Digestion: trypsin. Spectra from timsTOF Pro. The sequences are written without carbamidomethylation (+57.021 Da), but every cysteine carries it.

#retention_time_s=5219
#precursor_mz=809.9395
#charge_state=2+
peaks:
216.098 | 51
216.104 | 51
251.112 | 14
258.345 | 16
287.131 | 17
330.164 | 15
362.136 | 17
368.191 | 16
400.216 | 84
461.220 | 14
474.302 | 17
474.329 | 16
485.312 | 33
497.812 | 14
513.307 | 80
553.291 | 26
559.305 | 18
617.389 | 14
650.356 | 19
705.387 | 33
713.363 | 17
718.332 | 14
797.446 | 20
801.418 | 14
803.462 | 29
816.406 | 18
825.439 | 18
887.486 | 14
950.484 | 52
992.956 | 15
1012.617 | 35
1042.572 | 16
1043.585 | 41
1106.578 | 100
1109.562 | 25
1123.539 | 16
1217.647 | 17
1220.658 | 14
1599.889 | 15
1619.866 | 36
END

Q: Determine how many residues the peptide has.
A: 15 residues long.

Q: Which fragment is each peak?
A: y4 = 474.329, y7 = 803.462, y8 = 950.484, y10 = 1106.578, b2 = 216.098, b3 = 287.131, b4 = 400.216, b5 = 513.307, y10-CH4SO = 1042.572, b6-NH3 = 553.291, precursor-NH3 2+ = 801.418, int M(+15.99)VD = 362.136

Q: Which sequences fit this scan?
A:
* NTALLGVM(+15.99)VDDLITK - 99%

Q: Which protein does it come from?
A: Protein MTO1 homolog, mitochondrial (mto1, O13670), residues 424 to 438.

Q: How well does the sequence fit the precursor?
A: The theoretical value, m/z 809.9397, yields a relative error of -0.2 ppm.